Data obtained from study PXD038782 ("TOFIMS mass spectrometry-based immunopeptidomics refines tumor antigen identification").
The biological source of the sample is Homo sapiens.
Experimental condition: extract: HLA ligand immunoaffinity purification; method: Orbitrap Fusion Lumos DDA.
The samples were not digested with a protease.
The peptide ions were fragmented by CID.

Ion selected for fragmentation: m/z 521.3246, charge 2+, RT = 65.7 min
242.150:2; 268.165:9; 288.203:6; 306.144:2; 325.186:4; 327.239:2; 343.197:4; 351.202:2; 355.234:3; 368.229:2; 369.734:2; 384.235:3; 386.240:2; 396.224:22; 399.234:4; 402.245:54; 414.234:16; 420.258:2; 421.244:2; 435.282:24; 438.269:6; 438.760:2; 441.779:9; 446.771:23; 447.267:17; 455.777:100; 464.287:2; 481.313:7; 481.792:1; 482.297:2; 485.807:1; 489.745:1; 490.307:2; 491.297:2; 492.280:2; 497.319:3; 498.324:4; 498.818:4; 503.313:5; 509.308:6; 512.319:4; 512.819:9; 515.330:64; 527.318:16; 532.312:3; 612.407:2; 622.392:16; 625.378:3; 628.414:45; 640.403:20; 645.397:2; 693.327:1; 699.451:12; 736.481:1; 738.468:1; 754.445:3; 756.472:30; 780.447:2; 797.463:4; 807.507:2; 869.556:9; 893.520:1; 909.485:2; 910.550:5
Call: ATLGAILNRL
Confidence: 0.99
Not ruled out: nothing close
Mods: none; Theoretical neutral mass: 1040.6342 Da; Mass error: +0.4 ppm; Backbone bonds with an ion: 9 of 9; From protein: Hexokinase-1 (HK1, P19367); Position in protein: 388-397; Species: Homo sapiens; Order not shown by the fragments: none
Marked peaks:
ion	m/z
int. LGA	242.150
b3-H2O	268.165
y2	288.203
b4-H2O	325.186
b4	343.197
int. LGAI	355.234
y3-H2O	384.235
a5	386.240
b5-H2O	396.224
y3	402.245
b5	414.234
y8²⁺	435.282
b9-H2O²⁺	446.771
b9-NH3²⁺	447.267
b9²⁺	455.777
y9²⁺	485.807
y4-H2O	497.319
b6-H2O	509.308
p-H2O²⁺	512.319
y4	515.330
b6	527.318
a7	612.407
b7-H2O	622.392
y5	628.414
b7	640.403
y6	699.451
b8	754.445
y7	756.472
y8	869.556
b9-NH3	893.520
b9	910.550